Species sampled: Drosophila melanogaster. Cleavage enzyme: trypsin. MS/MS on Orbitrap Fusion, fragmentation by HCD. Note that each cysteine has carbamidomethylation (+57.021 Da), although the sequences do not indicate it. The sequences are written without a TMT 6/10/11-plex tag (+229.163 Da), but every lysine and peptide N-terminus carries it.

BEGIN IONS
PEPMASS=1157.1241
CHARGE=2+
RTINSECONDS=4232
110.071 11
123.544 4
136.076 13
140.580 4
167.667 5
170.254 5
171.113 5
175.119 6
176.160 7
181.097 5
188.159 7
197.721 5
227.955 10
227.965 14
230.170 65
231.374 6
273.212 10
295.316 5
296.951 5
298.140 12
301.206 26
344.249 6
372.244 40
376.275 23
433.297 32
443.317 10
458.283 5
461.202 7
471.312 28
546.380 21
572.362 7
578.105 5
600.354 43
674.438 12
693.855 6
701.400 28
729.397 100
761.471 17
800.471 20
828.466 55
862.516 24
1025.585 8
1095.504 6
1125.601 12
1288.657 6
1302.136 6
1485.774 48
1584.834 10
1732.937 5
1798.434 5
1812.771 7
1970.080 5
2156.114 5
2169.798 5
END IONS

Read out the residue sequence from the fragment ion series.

The precursor has m/z 1157.1241 and charge 2+, which gives a neutral mass of 2312.234 Da.

From a start of water plus a proton (19.018), the y ions read from the C-terminal end:
y1 376.275: +357.257 = K(+229.16)
y2 433.297: +57.022 = G
y3 546.380: +113.083 = L/I
y4 674.438: +128.058 = Q
y5 761.471: +87.033 = S
y6 862.516: +101.045 = T
y7 1025.585: +163.069 = Y
y? 1485.774: +460.189 = a gap (residues unknown)
y? 1584.834: +99.060 = V
From: last y ion; to: whole peptide (MH+); difference: 728.41 = a gap (residues unknown)

Start at 1.007 (a proton) and follow the b series from the N-terminus:
b1 301.206: +300.199 = A with the terminal +229.16
b2 372.244: +71.038 = A
b3 471.312: +99.068 = V
b4 600.354: +129.042 = E
b5 729.397: +129.043 = E
b6 828.466: +99.069 = V
b? 1125.601: +297.135 = a gap (residues unknown)
b? 1288.657: +163.056 = Y

What the steps support is AAVEEV[gap 297.135]YYTSQLGK; they leave the rest open. Mass does not tell L from I, so L stands for either.

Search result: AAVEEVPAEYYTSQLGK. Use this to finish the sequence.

297.135 Da is PAE, whose residues add up to 297.132.
The whole peptide comes to 2312.231 Da, against 2312.234 measured.

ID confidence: 99%
Identified fragments: {"y1": 376.275, "y2": 433.297, "y3": 546.380, "y4": 674.438, "y5": 761.471, "y6": 862.516, "y7": 1025.585, "y11": 1485.774, "y12": 1584.834, "b1": 301.206, "b2": 372.244, "b3": 471.312, "b4": 600.354, "b5": 729.397, "b6": 828.466, "b9": 1125.601, "b10": 1288.657, "a1": 273.212, "a2": 344.249, "a3": 443.317, "a4": 572.362, "a5": 701.400, "a6": 800.471, "internal-AV": 171.113, "internal-PAE": 298.140, "internal-PAEY": 461.202, "Y immonium": 136.076, "cleaved tag": 230.170}